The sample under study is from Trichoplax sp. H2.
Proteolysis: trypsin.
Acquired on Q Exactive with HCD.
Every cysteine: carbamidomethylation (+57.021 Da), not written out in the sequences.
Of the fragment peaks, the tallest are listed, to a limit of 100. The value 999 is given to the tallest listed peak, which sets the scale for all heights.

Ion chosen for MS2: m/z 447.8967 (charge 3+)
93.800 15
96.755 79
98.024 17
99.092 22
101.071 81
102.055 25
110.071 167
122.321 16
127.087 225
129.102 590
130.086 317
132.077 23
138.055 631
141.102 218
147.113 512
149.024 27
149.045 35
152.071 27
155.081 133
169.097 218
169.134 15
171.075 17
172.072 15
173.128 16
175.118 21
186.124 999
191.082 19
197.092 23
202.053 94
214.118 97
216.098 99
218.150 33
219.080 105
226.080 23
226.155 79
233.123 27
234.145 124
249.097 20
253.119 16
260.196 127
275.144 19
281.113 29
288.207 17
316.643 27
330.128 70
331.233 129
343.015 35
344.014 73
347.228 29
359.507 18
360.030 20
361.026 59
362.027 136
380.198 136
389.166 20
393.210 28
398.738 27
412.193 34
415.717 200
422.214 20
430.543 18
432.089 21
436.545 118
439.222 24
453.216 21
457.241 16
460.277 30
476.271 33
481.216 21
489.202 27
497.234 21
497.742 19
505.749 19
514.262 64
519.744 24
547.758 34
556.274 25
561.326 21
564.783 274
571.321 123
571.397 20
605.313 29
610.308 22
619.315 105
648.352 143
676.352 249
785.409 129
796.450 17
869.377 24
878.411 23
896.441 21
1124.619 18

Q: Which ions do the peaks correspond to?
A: 101.071 is immonium Q | 102.055 is immonium E | 110.071 is immonium H | 129.102 is y1-H2O | 130.086 is y1-NH3 | 147.113 is y1 | 186.124 is a2 | 197.092 is b2-NH3 | 214.118 is b2 | 260.196 is y2 | 331.233 is y3 | 389.166 is internal STEA | 393.210 is y7²⁺ | 457.241 is y8²⁺ | 460.277 is y4 | 481.216 is internal TNQH | 505.749 is y9-NH3²⁺ | 514.262 is y9²⁺ | 556.274 is y10-NH3²⁺ | 561.326 is y5 | 564.783 is y10²⁺ | 605.313 is y11-H2O²⁺ | 648.352 is y6 | 785.409 is y7 | 896.441 is y8-NH3

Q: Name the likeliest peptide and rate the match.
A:
1) NVTNQHSTEALK [secure]